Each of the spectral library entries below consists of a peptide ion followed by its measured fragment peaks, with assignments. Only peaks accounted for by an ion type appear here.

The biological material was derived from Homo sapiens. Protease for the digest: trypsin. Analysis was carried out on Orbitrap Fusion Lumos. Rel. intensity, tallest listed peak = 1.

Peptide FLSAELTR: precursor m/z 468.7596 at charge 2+
102.054 <0.03> [Imm-E]
120.080 <0.50> [Imm-F]
131.081 <0.02> [int. SA-CO]
158.092 <0.01> [y1-NH3]
159.076 <0.02> [int. SA]
175.118 <0.13> [y1]
183.112 <0.10> [int. LS-H2O]
201.123 <0.08> [int. LS]
215.138 <0.02> [int. LT]
233.164 <0.51> [a2]
243.134 <0.02> [int. EL]
259.140 <0.02> [y2-NH3]
261.159 <0.10> [b2]
276.166 <0.01> [y2]
288.120 <0.03> [int. SAE]
330.181 <0.01> [b3-H2O]
372.224 <0.01> [y3-NH3]
389.250 <0.06> [y3]
518.291 <0.09> [y4]
589.329 <0.12> [y5]
658.352 <0.04> [y6-H2O]
676.361 <1.00> [y6]
771.433 <0.02> [y7-H2O]
789.444 <0.11> [y7]
Confidence in the match: 99%